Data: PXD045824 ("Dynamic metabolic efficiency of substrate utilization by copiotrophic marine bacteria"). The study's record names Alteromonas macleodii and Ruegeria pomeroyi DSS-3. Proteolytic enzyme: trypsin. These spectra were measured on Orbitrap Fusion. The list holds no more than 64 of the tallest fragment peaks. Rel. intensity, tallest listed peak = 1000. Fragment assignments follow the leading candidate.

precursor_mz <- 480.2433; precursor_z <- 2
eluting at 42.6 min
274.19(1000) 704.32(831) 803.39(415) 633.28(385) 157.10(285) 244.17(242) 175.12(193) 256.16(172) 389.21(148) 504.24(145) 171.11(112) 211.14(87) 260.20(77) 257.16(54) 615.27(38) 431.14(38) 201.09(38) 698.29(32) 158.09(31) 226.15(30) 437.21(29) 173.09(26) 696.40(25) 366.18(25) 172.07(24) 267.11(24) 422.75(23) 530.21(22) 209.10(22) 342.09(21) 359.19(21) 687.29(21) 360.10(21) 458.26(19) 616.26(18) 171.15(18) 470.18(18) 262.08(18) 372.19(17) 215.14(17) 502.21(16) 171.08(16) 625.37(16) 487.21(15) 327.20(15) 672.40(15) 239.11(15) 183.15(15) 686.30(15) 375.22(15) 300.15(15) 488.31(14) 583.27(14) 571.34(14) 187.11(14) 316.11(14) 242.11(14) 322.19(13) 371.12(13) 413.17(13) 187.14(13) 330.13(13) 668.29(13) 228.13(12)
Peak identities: 157.10: b2, 158.09: y1-NH3, 171.11: int. VA, 173.09: int. AE-CO, 175.12: y1, 201.09: int. AE, 256.16: b3, 257.16: y2-NH3, 274.19: y2, 300.15: int. VAE, 316.11: int. AED, 327.20: b4, 330.13: int. DDV, 342.09: int. EDD-H2O, 360.10: int. EDD, 372.19: y3-NH3, 389.21: y3, 431.14: int. AEDD, 487.21: y4-NH3, 504.24: y4, 615.27: y5-H2O, 633.28: y5, 668.29: b7-H2O, 686.30: b7, 687.29: y6-NH3, 704.32: y6, 803.39: y7
ID: GVVAEDDVR (near certain, 99%)
PTMs: none | Precursor mass error: +0.1 ppm | Intensity explained: 80% | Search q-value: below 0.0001 | From protein: Metallo-beta-lactamase family protein (SPO3036, Q5LP16) | Protein positions: 191-199 | Taxon: Ruegeria pomeroyi | Observed mass: 958.472 Da